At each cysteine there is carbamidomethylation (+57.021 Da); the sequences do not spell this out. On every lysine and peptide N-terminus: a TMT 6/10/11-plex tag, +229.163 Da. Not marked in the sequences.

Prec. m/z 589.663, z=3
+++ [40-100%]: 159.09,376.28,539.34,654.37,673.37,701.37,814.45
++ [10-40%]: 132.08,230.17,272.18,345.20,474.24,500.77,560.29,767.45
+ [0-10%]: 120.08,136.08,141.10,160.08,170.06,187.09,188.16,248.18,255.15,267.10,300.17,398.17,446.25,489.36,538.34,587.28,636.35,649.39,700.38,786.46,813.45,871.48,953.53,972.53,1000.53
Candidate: DENILWLDYK
Est. probability: 99%
Chemical formula: C77[13C]8H129N15[15N]2O23; Share of listed intensity explained: 88%; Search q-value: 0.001; Protein: Pyruvate kinase PKM (PKM, P14618); Location: 153-162
Fragment matches:
mz,ion
136.08,immonium Y
159.09,immonium W
230.17,tag ion
272.18,internal-LW-28
300.17,internal-LW
345.20,b1
376.28,y1
446.25,a2
474.24,b2
539.34,y2
560.29,a3
636.35,y3-18
654.37,y3
673.37,a4
701.37,b4
767.45,y4
786.46,a5
814.45,b5
953.53,y5
972.53,a6
1000.53,b6

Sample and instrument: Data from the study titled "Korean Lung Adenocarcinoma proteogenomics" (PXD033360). Organism: Homo sapiens. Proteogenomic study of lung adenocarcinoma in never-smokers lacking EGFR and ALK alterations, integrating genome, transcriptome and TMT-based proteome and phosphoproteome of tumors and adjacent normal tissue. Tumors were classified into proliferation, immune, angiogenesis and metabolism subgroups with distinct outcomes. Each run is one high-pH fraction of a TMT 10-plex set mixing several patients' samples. Recorded for this sample: material: lung tissue; clinical group: never-smoker lung adenocarcinoma without EGFR or ALK alteration; extract: tryptic peptides, high-pH reversed-phase fraction, global proteome; fraction: 14. Digestion: trypsin. Instrument: Q Exactive; fragmentation: HCD.